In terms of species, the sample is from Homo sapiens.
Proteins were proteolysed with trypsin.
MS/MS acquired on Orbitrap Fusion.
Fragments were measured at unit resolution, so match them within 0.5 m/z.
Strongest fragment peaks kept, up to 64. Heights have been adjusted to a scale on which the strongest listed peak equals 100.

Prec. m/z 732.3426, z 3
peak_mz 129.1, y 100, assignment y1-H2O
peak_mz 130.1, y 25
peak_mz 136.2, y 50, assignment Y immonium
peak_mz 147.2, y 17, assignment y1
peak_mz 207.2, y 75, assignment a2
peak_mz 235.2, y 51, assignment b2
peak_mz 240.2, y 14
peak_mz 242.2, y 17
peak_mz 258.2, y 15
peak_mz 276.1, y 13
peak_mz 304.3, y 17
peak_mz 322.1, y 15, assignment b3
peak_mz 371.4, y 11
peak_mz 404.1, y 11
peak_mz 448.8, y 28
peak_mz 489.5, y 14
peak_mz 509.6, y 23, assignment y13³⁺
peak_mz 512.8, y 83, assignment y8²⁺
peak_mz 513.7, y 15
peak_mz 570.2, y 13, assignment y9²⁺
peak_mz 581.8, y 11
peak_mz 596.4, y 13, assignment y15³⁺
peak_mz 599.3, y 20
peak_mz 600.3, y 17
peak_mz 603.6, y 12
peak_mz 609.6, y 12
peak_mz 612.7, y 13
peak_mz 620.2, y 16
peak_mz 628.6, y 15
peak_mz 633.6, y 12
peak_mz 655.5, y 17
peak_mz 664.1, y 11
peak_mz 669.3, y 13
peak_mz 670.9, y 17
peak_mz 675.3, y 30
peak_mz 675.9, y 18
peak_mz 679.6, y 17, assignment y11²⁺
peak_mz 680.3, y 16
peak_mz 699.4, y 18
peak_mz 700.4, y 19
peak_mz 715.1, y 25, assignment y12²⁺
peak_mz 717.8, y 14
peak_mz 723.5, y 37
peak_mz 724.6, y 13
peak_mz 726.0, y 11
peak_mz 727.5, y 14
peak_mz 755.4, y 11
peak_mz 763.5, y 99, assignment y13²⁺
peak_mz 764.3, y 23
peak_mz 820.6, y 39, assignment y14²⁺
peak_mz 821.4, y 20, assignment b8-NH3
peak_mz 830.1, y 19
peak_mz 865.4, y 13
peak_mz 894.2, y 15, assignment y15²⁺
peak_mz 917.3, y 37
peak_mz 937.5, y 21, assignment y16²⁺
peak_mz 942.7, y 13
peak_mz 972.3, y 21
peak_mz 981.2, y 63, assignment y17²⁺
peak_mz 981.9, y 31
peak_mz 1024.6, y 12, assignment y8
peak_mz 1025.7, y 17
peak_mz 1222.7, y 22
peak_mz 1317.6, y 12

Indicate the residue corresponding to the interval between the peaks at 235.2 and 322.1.
Peak-to-peak difference 86.9; matches serine (S), residue mass 87.0.

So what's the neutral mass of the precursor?
2194.006 Da, the result of (m/z minus 1.00728) times 3.

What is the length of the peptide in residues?
Number of residues: 19.

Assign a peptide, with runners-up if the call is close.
{"AYSSFNPAMSDPNRPPC(cam)RK": "secure, 99%"}